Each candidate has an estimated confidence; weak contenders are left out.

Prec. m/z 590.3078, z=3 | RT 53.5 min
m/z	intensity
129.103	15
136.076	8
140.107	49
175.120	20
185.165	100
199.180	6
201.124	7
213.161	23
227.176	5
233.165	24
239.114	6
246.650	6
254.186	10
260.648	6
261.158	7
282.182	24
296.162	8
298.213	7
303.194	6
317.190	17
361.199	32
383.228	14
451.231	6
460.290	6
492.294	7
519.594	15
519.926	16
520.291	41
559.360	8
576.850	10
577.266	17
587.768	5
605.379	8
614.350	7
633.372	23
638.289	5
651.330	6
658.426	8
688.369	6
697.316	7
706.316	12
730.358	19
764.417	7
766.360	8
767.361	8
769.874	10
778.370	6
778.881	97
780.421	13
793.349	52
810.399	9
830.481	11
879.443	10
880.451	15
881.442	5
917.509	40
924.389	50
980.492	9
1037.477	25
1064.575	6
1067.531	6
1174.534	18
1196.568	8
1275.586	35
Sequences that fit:
* LVPK[+56.0262]THLMSESEWR (probable, 90%)
Modifications: propionylation on K4
Molecular formula: C79H125N21O23S
Intensity explained: 61%
Bonds covered: 10 of 13
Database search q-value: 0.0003
Protein's organism: Homo sapiens
Observed mass: 1767.902 Da
Peak annotations:
mz,ion
185.165,a2
778.881,y12 2+
793.349,y6
924.389,y7
520.291,PK[+56.0262]TH internal
1275.586,y10
361.199,y2
1037.477,y8
282.182,PK[+56.0262] internal
213.161,b2
633.372,PK[+56.0262]THL internal
175.120,y1
730.358,y11 2+
1174.534,y9
519.926,y12 3+ isotope
519.594,y12 3+
383.228,PK[+56.0262]T internal
706.316,y5
769.874,y12-H2O 2+
254.186,PK[+56.0262]-CO internal
764.417,PK[+56.0262]THLM internal
239.114,TH internal
587.768,y9 2+
638.289,y10 2+

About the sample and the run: The origin of the sample is Homo sapiens. Conditions of this sample: strain: U2OS; material: cells (histone gel bands from total extract). Protein digestion was performed with trypsin. Which instrument and fragmentation? Q Exactive HF and HCD.